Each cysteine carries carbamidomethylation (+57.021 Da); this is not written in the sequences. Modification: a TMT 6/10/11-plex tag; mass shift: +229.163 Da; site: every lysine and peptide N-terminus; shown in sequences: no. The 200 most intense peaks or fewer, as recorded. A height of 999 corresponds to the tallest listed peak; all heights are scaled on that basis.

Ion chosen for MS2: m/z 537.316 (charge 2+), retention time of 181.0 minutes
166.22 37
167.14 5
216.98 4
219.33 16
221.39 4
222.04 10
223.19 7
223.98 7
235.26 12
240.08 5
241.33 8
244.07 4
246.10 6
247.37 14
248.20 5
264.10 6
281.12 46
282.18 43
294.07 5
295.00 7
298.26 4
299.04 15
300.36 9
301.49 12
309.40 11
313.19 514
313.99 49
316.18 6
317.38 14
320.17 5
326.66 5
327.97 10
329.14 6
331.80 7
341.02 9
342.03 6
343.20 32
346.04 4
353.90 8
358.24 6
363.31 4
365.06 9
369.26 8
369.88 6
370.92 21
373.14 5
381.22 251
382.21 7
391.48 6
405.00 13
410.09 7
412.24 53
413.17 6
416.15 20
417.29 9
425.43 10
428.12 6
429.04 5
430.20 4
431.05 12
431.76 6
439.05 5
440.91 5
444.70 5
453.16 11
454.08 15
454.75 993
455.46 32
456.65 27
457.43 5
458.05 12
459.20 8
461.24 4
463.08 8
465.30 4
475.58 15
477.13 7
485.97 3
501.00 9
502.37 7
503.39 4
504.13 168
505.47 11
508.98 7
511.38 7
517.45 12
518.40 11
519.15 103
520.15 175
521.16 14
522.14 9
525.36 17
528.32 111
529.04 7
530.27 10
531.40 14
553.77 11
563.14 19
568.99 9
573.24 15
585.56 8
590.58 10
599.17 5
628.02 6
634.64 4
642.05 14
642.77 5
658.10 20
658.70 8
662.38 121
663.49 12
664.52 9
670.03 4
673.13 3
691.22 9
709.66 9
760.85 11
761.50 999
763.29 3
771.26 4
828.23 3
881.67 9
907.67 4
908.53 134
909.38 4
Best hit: SVFVVFF (confidence 99%)
Calculated monoisotopic mass: 1072.6160 Da
Matched intensity: 42%
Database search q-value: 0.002
Organism: Paratrimastix pyriformis
Neutral mass: 1072.617 Da
Peptide ends: one end was not made by the enzyme
Residues the ladder does not order: S1-V2, F3-V4
What each peak is: {"166.22": "y1", "313.19": "y2", "412.24": "y3", "413.17": "y3 M+1", "416.15": "b2", "528.32": "precursor-H2O²⁺", "662.38": "b4", "663.49": "b4 M+1", "761.50": "b5", "908.53": "b6", "909.38": "b6 M+1"}

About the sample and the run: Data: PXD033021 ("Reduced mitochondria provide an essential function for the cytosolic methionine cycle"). The analysed material came from Paratrimastix pyriformis. The proteins were cleaved with trypsin. The fragmentation method was CID, and the measurements were made on Orbitrap Fusion. MS2 resolution: low (0.5 m/z tolerance).